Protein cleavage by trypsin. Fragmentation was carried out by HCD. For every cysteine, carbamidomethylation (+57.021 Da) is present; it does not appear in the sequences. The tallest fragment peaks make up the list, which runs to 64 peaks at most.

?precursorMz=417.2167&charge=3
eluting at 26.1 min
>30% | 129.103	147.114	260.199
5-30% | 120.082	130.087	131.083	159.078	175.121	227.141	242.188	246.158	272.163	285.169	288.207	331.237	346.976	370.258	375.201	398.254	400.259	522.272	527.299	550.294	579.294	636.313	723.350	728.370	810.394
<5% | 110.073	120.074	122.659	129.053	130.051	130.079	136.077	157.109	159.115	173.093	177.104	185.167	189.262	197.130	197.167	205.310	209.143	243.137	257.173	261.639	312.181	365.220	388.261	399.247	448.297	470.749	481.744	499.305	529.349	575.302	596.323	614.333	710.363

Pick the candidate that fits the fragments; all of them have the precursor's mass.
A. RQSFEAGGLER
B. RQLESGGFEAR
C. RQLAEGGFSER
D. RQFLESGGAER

B = RQLESGGFEAR. b and y ions with a match: 2 for A, 13 for B, 3 for C and 3 for D.

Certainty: near certain
Identified fragments: y3 (375.201), imm. F (120.082), b3 (398.254), y1 (175.121), y2 (246.158), y7 (723.350), b4 (527.299), y5 (579.294), y6 (636.313), b2 (285.169), a3 (370.258), b7 (728.370), y4 (522.272), b7-H2O (710.363), a4 (499.305), y4^2 (261.639), b5-H2O (596.323), b5 (614.333), y1-H2O (157.109), a2 (257.173)